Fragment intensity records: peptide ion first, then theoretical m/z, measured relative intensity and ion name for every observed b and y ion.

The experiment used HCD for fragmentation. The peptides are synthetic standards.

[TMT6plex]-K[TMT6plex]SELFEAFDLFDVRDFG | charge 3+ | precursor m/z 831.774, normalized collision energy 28
294.218 20 b1^2
402.255 180 b3^2
458.797 160 b4^2
494.236 50 y4
532.331 200 b5^2
593.304 999 y5
596.853 500 b6^2
632.371 509 b7^2
705.905 200 b8^2
708.331 90 y6
763.419 749 b9^2
819.961 270 b10^2
855.400 180 y7
893.495 50 b11^2
951.008 679 b12^2
968.484 190 y8
1000.543 30 b13^2
1083.510 110 y9
1192.698 30 b6
1230.579 120 y10
1263.735 20 b7
1301.616 100 y11
1430.659 30 y12

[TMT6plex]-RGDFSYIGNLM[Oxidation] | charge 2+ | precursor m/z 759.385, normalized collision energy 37
166.053 619 y1
279.137 370 y2
386.271 130 b1
393.180 20 y3
396.714 220 b5^2
443.293 30 b2
450.202 20 y4
478.245 519 b6^2
534.787 300 b7^2
558.320 400 b3
563.298 609 b8^2
620.320 999 b9^2
676.862 100 b10^2
705.388 70 b4
792.420 170 b5
955.484 400 b6
1068.568 100 b7
1125.589 200 b8
1239.632 350 b9
1352.716 20 b10

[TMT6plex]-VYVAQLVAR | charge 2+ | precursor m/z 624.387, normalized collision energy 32
175.119 569 y1
246.156 80 y2
329.239 689 b1
345.224 50 y3
458.309 50 y4
492.302 290 b2
586.367 90 y5
591.370 330 b3
657.404 240 y6
662.407 250 b4
756.473 250 y7
790.466 699 b5
903.550 450 b6
919.536 999 y8
1002.619 220 b7
1073.656 190 b8

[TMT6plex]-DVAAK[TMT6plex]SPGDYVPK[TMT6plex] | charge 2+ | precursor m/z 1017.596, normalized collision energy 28
345.197 60 b1
376.276 50 y1
444.266 40 b2
473.328 999 y2
515.303 50 b3
572.397 50 y3
586.340 50 b4
650.369 80 b9^2
724.929 20 y9^2
731.901 50 b10^2
735.460 240 y4
760.448 50 y10^2
781.435 160 b11^2
795.966 30 y11^2
829.961 10 b12^2
845.501 240 y12^2
943.598 140 b5
1004.561 130 y7
1030.630 120 b6
1091.593 70 y8
1299.731 150 b9
1462.794 30 b10
1561.863 90 b11

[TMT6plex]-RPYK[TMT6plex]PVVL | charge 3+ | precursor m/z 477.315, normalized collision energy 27
132.102 586 y1
193.639 276 b1^2
231.170 620 y2
427.292 654 y4
502.326 999 b4^2
522.836 172 y7^2
600.387 999 b6^2
649.921 827 b7^2

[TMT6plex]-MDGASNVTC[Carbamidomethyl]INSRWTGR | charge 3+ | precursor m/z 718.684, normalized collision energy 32
175.119 470 y1
232.140 110 y2
333.188 110 y3
338.188 20 y5^2
361.211 160 b1
381.704 30 y6^2
438.725 30 y7^2
476.238 500 b2
519.267 310 y4
533.259 300 b3
575.283 70 y9^2
604.296 490 b4
625.807 70 y10^2
675.341 70 y11^2
691.328 470 b5
732.362 70 y12^2
762.401 40 y6
775.878 40 y13^2
805.371 999 b6
811.397 30 y14^2
818.393 130 b13^2
839.908 629 y15^2
876.443 120 y7
897.421 160 y16^2
904.440 190 b7
990.467 160 b16^2
1005.487 100 b8
1149.558 30 y9
1165.518 60 b9
1250.606 50 y10
1479.677 20 b12

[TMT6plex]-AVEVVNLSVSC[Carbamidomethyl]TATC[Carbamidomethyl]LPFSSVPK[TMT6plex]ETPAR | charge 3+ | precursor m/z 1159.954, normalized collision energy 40
175.119 120 y1
301.207 290 b1
343.209 90 y3
400.276 240 b2
444.257 160 y4
514.309 140 y7^2
529.318 799 b3
563.843 30 y8^2
573.299 50 y5
628.387 999 b4
724.409 20 y11^2
727.455 759 b5
772.935 140 y12^2
841.498 919 b6
930.557 30 y6
954.582 380 b7
1027.610 330 y7
1041.614 280 b8
1126.678 60 y8
1140.683 60 b9
1213.710 110 y9
1227.715 80 b10
1300.742 110 y10
1387.745 50 b11
1447.811 70 y11
1544.863 420 y12
1657.948 40 y13

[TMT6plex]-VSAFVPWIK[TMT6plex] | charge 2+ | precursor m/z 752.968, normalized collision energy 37
329.239 290 b1
376.276 460 y1
386.750 10 y4^2
416.271 190 b2
487.308 360 b3
489.360 250 y2
634.376 779 b4
675.439 80 y3
733.445 619 b5
772.492 999 y4
830.497 20 b6
871.560 100 y5
1016.577 40 b7
1018.629 40 y6
1089.666 20 y7
1129.661 20 b8
1176.698 70 y8

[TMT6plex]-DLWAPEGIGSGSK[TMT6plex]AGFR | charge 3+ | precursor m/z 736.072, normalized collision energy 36
175.119 340 y1
345.197 450 b1
379.209 50 y3
447.772 30 y6^2
450.246 50 y4
458.281 370 b2
476.282 50 y7^2
519.798 60 y8^2
548.309 130 y9^2
604.851 50 y10^2
633.362 440 y11^2
644.361 519 b3
697.883 60 y12^2
715.398 999 b4
746.409 769 y13^2
781.928 420 y14^2
812.450 30 b5
874.968 200 y15^2
878.985 60 b13^2
914.504 80 b14^2
931.510 210 y16^2
943.015 50 b15^2
951.557 70 y7
998.514 210 b7
1016.549 220 b16^2
1038.589 70 y8
1095.611 320 y9
1111.599 100 b8
1208.695 40 y10
1265.716 120 y11
1394.759 60 y12
1491.812 220 y13
1562.849 50 y14

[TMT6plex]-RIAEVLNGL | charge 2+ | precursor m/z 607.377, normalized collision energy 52
132.102 280 y1
189.123 150 y2
350.221 999 b4^2
386.271 420 b1
399.755 80 b5^2
456.297 20 b6^2
499.355 60 b2
513.319 30 b7^2
515.319 30 y5
570.393 150 b3
699.435 559 b4
798.503 60 b5